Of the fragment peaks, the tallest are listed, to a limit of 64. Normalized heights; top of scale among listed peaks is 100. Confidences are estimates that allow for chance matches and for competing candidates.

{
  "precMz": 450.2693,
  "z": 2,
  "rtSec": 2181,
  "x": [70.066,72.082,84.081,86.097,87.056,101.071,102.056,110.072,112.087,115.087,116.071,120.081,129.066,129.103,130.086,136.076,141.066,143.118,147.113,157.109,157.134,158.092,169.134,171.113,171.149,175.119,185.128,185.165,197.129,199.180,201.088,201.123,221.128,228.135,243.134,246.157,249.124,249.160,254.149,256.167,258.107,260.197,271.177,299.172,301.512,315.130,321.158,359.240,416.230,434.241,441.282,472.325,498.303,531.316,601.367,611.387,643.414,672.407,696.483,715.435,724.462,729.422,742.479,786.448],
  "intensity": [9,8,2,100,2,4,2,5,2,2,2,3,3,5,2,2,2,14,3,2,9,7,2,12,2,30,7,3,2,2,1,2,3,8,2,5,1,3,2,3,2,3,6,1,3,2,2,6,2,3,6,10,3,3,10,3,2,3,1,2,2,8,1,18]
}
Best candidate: LGGAELLAR (0.99)
Monoisotopic mass: 898.5236 Da | Mass error: +0.5 ppm | Bonds covered: 8 of 8 | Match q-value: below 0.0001 | Neutral mass: 898.524 Da | Residues whose order the peaks leave open: none
Marked peaks: 86.097 -> imm(L/I) | 175.119 -> y1 | 786.448 -> y8 | 143.118 -> a2 | 171.113 -> b2 | 601.367 -> y5 | 472.325 -> y4 | 157.134 -> int. LA-CO | 228.135 -> b3 | 729.422 -> y7 | 185.128 -> int. LA | 158.092 -> y1-NH3 | 359.240 -> y3 | 271.177 -> a4 | 246.157 -> y2 | 101.071 -> int. GA-CO | 129.066 -> int. GA | 672.407 -> y6 | 112.087 -> imm(R-NH3) | 157.109 -> y1-H2O | 243.134 -> int. EL | 102.056 -> imm(E) | 315.130 -> int. GGAE | 258.107 -> int. GAE | 299.172 -> b4 | 201.088 -> int. AE

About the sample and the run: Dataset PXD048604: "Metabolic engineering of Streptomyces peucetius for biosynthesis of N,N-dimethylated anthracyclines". Biological source: Streptomyces peucetius subsp. caesius. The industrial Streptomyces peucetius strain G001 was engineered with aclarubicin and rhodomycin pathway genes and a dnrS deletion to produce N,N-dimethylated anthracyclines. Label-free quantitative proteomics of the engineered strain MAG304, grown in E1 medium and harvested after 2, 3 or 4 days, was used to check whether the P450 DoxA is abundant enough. Protein cleavage by trypsin. These are HCD spectra acquired on Q Exactive HF.